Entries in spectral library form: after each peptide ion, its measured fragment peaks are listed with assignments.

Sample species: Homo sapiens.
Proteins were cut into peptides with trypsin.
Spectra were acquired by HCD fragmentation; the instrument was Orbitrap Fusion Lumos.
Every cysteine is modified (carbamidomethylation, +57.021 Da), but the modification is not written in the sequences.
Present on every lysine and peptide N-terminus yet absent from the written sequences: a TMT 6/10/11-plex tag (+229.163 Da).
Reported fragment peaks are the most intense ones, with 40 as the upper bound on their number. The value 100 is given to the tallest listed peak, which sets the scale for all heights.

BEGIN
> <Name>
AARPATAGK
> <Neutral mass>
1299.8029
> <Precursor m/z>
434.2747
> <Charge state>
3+
m/z (Th) | height | Ion
211.119 | 7 | 
230.170 | 51 | tag ion
264.677 | 20 | b3++
301.208 | 15 | b1
304.690 | 24 | b4-NH3++
334.724 | 7 | 
367.230 | 12 | 
372.244 | 15 | b2
376.276 | 20 | y1
385.249 | 6 | 
389.271 | 11 | 
419.600 | 15 | 
472.281 | 40 | 
483.325 | 8 | 
486.324 | 13 | y3-H2O
500.810 | 6 | y8++
504.335 | 50 | y3
511.319 | 73 | b3-NH3
536.328 | 21 | 
550.335 | 7 | 
550.835 | 7 | 
551.338 | 8 | 
563.336 | 6 | 
563.835 | 14 | 
564.838 | 15 | 
571.846 | 20 | 
572.347 | 84 | 
572.847 | 98 | 
573.350 | 100 | 
605.382 | 34 | y4
651.415 | 6 | 
676.420 | 11 | y5
679.409 | 19 | b5-NH3
773.471 | 34 | y6
780.457 | 7 | b6-NH3
984.557 | 6 | 
986.557 | 24 | 
988.558 | 20 | 
990.577 | 26 | 
992.571 | 17 | 
END
Posterior probability: 99%

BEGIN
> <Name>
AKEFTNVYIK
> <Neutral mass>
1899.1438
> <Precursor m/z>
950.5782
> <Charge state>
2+
m/z (Th) | height | Ion
175.119 | 13 | 
178.315 | 31 | 
178.335 | 97 | 
213.086 | 13 | 
230.170 | 85 | tag ion
301.209 | 15 | b1
376.276 | 100 | y1
399.151 | 32 | 
446.271 | 40 | 
489.363 | 35 | y2
575.334 | 21 | b6++
575.839 | 30 | b6++ isotope
624.874 | 18 | b7++
625.372 | 34 | 
652.421 | 49 | y3
658.468 | 13 | b2
706.398 | 23 | b8++
706.902 | 29 | b8++ isotope
751.483 | 16 | y4
787.502 | 15 | b3
800.982 | 13 | 
834.396 | 16 | 
865.531 | 14 | y5
873.003 | 14 | 
921.430 | 31 | 
934.568 | 18 | b4
942.071 | 31 | prec-NH3++
942.561 | 18 | 
966.569 | 16 | y6
992.459 | 46 | 
1149.665 | 34 | b6
1155.532 | 37 | 
1248.735 | 27 | b7
1249.727 | 33 | 
1268.603 | 24 | 
1411.785 | 17 | b8
1412.787 | 26 | b8 isotope
1525.885 | 17 | 
1744.027 | 24 | 
1747.057 | 21 | 
END
Posterior probability: 99%

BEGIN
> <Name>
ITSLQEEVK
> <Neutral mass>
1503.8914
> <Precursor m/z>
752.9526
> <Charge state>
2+
m/z (Th) | height | Ion
110.071 | 11 | 
136.076 | 9 | 
173.150 | 6 | 
175.118 | 7 | 
178.326 | 59 | 
186.153 | 5 | 
230.170 | 100 | tag ion
315.259 | 31 | a1
343.254 | 36 | b1
376.276 | 50 | y1
444.300 | 16 | b2
475.344 | 24 | y2
503.338 | 7 | a3
513.326 | 6 | b3-H2O
531.333 | 34 | b3
604.383 | 14 | y3
616.417 | 8 | 
631.398 | 7 | 
644.418 | 19 | b4
661.449 | 5 | 
730.942 | 7 | 
733.430 | 19 | y4
743.944 | 18 | prec-H2O++
772.477 | 20 | b5
843.463 | 7 | 
861.484 | 21 | y5
894.480 | 5 | 
901.518 | 21 | b6
974.567 | 12 | y6
1002.559 | 6 | a7
1030.555 | 34 | b7
1061.603 | 24 | y7
1129.632 | 17 | b8
1144.642 | 6 | y8-H2O
1162.649 | 45 | y8
1275.730 | 11 | 
1330.760 | 6 | 
1347.770 | 12 | 
1348.765 | 31 | 
1349.781 | 56 | 
END
Posterior probability: 99%

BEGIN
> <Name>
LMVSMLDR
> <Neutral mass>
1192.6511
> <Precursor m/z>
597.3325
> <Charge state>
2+
m/z (Th) | height | Ion
110.071 | 11 | 
116.071 | 5 | 
120.081 | 10 | 
136.076 | 8 | 
158.056 | 4 | 
158.092 | 11 | y1-NH3
159.077 | 4 | 
175.119 | 100 | y1
178.331 | 13 | 
201.123 | 5 | 
230.170 | 67 | tag ion
273.120 | 17 | y2-NH3
290.146 | 4 | y2
315.260 | 19 | a1
343.255 | 35 | b1
376.277 | 9 | 
386.205 | 9 | y3-NH3
474.296 | 34 | b2
534.272 | 4 | y4
545.370 | 6 | a3
573.364 | 28 | b3
576.323 | 5 | 
588.330 | 14 | prec-H2O++
621.305 | 13 | y5
642.386 | 13 | b4-H2O
660.396 | 49 | b4
720.373 | 15 | y6
763.441 | 8 | a5
773.426 | 14 | b5-H2O
791.437 | 43 | b5
851.412 | 45 | y7
904.521 | 17 | b6
964.496 | 23 | 
1018.519 | 4 | 
1019.544 | 60 | b7
1020.529 | 4 | 
1021.514 | 7 | 
1035.536 | 9 | 
1036.534 | 62 | 
1038.542 | 58 | 
END
Posterior probability: 99%

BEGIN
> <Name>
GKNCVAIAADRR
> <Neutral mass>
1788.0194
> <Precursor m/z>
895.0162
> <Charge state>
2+
m/z (Th) | height | Ion
158.093 | 4 | y1-NH3
175.102 | 4 | 
175.118 | 59 | y1
178.053 | 4 | 
178.320 | 13 | 
178.339 | 8 | 
230.170 | 10 | tag ion
271.188 | 4 | 
313.210 | 5 | y2-H2O
314.193 | 7 | y2-NH3
331.220 | 27 | y2
544.816 | 7 | b6++
601.365 | 5 | b7++
729.909 | 7 | b10++
758.506 | 4 | 
793.962 | 6 | 
798.948 | 4 | b11-H2O++
807.958 | 23 | b11++
816.471 | 8 | 
816.966 | 62 | 
849.515 | 7 | 
855.995 | 13 | 
865.001 | 43 | 
874.003 | 12 | 
877.015 | 5 | 
877.499 | 28 | 
886.011 | 100 | prec-H2O++
886.695 | 5 | 
918.527 | 4 | b4
1017.590 | 6 | b5
1088.629 | 15 | b6
1201.717 | 11 | b7
1272.748 | 8 | b8
1343.798 | 4 | b9
1360.828 | 5 | 
1458.812 | 36 | b10
1475.832 | 6 | 
1572.869 | 4 | 
1614.910 | 12 | b11
1616.898 | 5 | 
END
Posterior probability: 99%